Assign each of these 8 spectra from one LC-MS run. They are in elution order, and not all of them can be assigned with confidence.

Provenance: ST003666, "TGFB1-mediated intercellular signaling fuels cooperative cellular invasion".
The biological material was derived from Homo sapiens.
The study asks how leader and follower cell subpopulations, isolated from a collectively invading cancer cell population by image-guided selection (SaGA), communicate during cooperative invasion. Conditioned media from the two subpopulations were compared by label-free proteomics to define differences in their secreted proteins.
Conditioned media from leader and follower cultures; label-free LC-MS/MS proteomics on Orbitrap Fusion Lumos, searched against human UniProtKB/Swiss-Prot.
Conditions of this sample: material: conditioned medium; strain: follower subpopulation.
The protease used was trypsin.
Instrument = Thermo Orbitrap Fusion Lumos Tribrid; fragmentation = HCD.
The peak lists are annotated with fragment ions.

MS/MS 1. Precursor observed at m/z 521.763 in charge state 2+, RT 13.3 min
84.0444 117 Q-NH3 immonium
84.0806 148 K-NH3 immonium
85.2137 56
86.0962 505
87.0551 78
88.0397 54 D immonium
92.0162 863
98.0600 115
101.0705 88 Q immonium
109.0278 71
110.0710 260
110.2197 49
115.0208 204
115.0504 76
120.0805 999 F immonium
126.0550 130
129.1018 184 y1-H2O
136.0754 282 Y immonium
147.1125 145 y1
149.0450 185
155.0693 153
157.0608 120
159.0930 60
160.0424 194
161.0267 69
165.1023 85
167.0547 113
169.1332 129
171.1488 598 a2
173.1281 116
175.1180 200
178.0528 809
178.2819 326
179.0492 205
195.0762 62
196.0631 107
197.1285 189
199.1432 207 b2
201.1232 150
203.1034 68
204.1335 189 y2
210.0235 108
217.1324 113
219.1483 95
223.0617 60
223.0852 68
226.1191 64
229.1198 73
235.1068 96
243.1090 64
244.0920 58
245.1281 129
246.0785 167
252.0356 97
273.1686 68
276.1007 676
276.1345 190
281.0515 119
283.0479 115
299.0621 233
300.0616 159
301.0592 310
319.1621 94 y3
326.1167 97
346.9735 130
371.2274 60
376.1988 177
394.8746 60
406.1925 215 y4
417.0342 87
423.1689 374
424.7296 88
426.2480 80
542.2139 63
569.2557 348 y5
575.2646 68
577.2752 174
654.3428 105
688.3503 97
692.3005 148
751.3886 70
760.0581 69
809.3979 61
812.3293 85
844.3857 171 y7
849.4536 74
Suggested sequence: VVFQYSDGK (very likely)
Molecular formula: C48H71N11O15
Cleavage: one end was not made by the enzyme

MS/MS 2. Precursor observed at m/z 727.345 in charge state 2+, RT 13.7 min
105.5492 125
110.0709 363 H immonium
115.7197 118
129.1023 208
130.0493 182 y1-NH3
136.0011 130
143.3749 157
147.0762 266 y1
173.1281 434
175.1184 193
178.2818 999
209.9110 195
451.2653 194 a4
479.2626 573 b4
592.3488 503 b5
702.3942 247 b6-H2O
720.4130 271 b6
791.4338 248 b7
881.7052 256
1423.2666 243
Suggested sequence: EIVHIQAGQC(+57.02)GNQ (toss-up) or EIVHLQAGQC(+57.02)GNQ (toss-up)
Leucine and isoleucine cannot be told apart here.

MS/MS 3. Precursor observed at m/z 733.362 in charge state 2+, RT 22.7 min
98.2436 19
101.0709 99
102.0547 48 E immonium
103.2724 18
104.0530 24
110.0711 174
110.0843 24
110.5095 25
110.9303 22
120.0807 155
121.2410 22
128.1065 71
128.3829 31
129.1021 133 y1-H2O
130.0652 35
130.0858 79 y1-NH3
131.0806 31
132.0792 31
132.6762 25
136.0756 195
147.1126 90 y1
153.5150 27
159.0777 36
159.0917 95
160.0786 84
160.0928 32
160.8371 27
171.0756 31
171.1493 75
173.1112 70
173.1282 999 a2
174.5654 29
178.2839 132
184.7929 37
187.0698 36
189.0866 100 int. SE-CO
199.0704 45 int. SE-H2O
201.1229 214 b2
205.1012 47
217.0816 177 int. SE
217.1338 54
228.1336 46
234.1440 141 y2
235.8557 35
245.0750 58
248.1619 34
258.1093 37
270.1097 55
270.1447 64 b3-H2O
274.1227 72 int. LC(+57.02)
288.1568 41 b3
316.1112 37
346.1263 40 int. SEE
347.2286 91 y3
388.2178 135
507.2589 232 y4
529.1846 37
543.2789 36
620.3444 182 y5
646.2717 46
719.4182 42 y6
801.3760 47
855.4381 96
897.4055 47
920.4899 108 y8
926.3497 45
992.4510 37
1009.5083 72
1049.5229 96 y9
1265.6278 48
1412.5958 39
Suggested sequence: TVSEESNVLC(+57.02)LSK (near certain)
Molecular formula: C60H104N16O24S
Cleavage: one end was not made by the enzyme

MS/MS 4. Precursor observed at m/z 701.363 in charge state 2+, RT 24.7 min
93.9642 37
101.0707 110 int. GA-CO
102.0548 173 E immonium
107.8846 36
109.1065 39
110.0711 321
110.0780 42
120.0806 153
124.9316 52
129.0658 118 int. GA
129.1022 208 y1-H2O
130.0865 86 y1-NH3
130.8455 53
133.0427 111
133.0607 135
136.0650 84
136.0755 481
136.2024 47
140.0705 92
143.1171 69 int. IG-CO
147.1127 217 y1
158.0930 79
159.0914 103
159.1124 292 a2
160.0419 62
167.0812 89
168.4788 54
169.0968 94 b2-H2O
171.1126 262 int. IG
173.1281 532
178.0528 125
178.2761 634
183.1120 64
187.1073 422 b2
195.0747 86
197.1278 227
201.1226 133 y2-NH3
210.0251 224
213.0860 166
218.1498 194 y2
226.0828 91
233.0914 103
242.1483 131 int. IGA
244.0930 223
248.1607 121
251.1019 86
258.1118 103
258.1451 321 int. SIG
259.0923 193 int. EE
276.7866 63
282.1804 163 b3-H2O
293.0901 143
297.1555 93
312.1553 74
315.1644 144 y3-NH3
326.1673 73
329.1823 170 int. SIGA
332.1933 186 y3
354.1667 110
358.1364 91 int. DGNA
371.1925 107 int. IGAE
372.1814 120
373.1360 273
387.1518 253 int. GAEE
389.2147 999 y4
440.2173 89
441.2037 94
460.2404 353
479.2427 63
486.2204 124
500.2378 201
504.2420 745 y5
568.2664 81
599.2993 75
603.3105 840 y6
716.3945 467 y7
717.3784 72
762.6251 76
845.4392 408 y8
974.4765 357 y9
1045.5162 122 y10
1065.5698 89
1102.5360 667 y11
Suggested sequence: VSIGAEEIVDGNAK (near certain)
Molecular formula: C59H100N16O23
Cleavage: one end was not made by the enzyme

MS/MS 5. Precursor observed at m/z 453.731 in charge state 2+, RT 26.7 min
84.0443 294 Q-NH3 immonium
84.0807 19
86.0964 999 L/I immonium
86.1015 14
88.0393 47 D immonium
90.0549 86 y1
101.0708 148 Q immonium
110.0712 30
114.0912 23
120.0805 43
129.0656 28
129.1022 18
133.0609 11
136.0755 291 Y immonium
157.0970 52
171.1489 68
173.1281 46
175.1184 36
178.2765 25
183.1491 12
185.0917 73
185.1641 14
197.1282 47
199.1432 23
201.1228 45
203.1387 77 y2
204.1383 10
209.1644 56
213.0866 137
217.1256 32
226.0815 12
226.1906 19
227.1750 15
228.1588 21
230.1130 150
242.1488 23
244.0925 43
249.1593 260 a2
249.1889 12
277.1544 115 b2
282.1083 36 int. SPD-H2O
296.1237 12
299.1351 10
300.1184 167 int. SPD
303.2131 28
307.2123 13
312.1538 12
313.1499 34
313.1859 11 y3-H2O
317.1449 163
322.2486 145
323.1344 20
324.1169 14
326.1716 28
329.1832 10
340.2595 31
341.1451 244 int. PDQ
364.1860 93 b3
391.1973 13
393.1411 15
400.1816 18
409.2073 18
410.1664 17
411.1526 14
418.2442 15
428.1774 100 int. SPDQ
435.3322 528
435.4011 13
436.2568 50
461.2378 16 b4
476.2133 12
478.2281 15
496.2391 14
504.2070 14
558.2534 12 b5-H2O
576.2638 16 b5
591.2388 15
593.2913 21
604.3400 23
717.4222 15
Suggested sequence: YISPDQLA (likely)

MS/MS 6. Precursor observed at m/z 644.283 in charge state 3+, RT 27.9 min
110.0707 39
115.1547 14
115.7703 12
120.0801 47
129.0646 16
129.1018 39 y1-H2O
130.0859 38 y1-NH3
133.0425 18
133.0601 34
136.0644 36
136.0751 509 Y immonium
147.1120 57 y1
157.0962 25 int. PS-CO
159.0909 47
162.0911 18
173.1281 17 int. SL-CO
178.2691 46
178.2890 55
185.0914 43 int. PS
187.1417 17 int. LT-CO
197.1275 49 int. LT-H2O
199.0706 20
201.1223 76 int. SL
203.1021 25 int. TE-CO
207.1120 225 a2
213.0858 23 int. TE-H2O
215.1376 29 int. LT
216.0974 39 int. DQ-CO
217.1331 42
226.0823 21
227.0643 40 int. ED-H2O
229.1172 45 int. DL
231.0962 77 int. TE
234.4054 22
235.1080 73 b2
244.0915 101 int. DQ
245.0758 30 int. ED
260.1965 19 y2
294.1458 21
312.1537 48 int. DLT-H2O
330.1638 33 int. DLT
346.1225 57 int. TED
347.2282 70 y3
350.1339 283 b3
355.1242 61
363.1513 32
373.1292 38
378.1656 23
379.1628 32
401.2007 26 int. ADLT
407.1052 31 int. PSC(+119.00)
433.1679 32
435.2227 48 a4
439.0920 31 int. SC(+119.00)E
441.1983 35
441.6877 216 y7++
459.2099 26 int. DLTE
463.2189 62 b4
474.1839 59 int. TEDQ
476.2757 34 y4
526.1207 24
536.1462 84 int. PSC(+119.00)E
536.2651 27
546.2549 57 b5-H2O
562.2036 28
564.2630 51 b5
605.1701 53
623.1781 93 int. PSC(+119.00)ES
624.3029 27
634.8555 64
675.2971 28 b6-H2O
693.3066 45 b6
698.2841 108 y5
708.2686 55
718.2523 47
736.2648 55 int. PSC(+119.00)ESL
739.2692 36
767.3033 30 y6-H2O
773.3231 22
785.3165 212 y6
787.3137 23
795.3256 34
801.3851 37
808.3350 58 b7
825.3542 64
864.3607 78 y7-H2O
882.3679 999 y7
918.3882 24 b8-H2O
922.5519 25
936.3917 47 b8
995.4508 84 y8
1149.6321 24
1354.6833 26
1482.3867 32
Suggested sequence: YADLTEDQLPSC(+119.00)ESLK (very likely)
Molecular formula: C80H127N19O32S2

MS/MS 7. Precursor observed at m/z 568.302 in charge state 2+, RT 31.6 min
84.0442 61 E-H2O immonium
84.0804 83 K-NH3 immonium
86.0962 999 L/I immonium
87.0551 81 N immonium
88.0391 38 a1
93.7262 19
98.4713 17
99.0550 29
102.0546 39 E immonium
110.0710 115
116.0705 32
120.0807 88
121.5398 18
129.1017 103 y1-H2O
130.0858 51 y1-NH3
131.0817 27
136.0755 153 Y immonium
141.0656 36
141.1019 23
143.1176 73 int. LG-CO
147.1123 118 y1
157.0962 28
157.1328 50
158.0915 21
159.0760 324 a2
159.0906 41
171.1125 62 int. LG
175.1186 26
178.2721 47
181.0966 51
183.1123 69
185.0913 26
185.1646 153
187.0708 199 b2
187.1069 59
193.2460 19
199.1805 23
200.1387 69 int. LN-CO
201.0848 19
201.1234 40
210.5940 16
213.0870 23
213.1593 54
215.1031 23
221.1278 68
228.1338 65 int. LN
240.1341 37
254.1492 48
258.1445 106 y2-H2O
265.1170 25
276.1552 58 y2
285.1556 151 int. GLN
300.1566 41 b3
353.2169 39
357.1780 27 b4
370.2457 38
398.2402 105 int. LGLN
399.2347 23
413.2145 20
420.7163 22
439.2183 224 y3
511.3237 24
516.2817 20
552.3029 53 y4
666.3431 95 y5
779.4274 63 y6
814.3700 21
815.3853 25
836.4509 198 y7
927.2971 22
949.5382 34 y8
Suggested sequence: DALGLNIYEK (near certain)
Molecular formula: C51H82N12O17
Cleavage: one end was not made by the enzyme

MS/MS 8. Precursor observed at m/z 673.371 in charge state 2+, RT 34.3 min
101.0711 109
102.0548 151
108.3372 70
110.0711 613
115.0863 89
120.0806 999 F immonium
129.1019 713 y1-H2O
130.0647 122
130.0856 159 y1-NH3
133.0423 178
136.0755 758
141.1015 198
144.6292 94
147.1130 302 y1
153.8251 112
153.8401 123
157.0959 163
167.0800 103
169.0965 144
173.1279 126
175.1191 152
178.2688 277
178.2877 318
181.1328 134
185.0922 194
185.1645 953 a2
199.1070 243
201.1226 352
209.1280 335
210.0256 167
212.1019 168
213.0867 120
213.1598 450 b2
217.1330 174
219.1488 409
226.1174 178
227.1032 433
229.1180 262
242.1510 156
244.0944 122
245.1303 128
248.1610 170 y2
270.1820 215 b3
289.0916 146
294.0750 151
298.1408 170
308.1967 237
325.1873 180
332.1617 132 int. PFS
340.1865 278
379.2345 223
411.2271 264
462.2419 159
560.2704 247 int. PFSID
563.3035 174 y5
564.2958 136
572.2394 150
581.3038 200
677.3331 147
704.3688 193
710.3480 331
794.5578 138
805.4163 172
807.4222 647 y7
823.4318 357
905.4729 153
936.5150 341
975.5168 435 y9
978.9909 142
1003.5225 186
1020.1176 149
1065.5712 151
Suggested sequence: LVGTPAPFSIDTK (near certain)
Molecular formula: C62H100N14O19
Cleavage: one end was not made by the enzyme